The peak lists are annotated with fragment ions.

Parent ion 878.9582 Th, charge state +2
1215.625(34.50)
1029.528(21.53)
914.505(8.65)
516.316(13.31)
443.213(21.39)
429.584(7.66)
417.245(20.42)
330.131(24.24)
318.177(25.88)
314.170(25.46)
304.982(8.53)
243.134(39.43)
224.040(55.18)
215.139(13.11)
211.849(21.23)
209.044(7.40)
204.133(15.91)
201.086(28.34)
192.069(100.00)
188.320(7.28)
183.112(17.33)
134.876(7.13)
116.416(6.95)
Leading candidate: unidentified
Observed mass: 1755.902 Da

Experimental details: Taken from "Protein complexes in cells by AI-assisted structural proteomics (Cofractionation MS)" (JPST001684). Sample: Bacillus subtilis subsp. subtilis str. 168. Sample conditions: strain: 168. The digest was prepared with trypsin. The instrument used was Q Exactive.